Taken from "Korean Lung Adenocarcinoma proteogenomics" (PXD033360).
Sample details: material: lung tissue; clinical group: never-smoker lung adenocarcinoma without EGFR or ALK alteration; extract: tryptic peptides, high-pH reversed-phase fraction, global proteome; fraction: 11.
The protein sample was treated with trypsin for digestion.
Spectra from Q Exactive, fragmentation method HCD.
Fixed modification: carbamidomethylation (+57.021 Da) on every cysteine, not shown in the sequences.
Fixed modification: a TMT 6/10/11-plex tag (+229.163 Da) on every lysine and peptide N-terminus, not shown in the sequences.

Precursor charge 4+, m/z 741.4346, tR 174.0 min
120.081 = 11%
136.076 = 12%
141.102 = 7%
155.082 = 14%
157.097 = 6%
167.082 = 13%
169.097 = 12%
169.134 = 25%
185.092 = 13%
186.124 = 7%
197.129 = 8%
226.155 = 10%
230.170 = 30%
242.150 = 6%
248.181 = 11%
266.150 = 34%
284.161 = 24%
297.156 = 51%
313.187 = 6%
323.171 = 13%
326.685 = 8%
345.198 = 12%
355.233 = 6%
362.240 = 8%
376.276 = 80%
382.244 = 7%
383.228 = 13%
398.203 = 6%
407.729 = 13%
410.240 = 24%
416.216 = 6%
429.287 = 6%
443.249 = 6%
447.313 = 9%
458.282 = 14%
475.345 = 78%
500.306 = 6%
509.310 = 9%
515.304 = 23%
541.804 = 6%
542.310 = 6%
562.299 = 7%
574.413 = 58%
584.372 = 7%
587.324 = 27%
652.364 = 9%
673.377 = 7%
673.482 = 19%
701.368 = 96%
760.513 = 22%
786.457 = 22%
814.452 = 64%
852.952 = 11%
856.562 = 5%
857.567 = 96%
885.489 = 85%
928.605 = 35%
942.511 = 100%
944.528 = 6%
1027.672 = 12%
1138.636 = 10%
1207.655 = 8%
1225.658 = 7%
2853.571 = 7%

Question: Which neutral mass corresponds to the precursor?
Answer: 2961.709 Da, which is the difference m/z − 1.00728 multiplied by 4.

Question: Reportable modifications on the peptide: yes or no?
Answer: No modification to report.

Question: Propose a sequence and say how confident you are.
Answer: {"DLENLAGPVSLSTPAQLVAPSVVVK": "confident"}

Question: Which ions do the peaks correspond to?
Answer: y1 +K = 376.276 | y2 +V = 475.345 | y3 +V = 574.413 | y4 +V = 673.482 | y5 +S = 760.513 | y6 +P = 857.567 | y6^2 = 429.287 | y7 +A = 928.605 | y8 +V = 1027.672 | b1 +D = 345.198 | b2 +L = 458.282 | b3 +E = 587.324 | b4 +N = 701.368 | b5 +L = 814.452 | b6 +A = 885.489 | b7 +G = 942.511 | b9 +PV = 1138.636 | b10 +S = 1225.658 | b10-H2O = 1207.655 | a4 = 673.377 | a5 = 786.457 | PA-CO internal = 141.102 | GP internal = 155.082 | PS-CO internal = 157.097 | PS-H2O internal = 167.082 | PA internal = 169.097 | PV-CO internal = 169.134 | PS internal = 185.092 | PV internal = 197.129 | QL internal = 242.150 | PVS-H2O internal = 266.150 | PVS internal = 284.161 | PAQ internal = 297.156 | AQL internal = 313.187 | PSVV internal = 383.228 | TPAQ internal = 398.203 | PAQL internal = 410.240 | PAQLV internal = 509.310 | tag ion = 230.170

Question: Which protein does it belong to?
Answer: Lipopolysaccharide-responsive and beige-like anchor protein (LRBA, P50851), residues 2070 to 2094.

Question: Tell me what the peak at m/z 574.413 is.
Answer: The ion at m/z 574.413 is y3, corresponding to the last 3 residues (VVK), charge 1+.